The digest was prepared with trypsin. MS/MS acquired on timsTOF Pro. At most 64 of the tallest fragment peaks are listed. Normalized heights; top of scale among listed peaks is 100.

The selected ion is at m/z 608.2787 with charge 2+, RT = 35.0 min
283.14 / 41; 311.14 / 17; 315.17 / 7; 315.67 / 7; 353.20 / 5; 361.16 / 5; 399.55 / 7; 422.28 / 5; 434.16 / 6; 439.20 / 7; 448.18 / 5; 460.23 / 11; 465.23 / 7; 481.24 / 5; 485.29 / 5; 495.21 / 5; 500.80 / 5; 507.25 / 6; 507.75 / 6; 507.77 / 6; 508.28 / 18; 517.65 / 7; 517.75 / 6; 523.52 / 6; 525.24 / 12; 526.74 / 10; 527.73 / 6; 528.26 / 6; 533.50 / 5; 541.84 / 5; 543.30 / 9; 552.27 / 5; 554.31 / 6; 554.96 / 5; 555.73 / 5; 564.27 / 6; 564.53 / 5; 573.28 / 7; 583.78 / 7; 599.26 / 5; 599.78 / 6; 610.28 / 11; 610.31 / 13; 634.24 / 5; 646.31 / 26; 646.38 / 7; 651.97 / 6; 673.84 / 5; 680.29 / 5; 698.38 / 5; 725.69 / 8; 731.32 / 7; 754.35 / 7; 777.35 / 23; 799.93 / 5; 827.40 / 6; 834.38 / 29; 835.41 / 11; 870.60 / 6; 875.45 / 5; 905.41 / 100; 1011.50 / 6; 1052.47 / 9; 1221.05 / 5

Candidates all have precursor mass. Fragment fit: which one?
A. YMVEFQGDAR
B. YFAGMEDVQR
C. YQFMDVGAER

Option: B; peptide: YFAGMEDVQR.

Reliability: very high, 99%
Fragment assignments:
mz,ion
905.41,y8
283.14,a2
834.38,y7
646.31,y5
777.35,y6
311.14,b2
526.74,y9 2+
1052.47,y9
439.20,b4
599.26,p-H2O 2+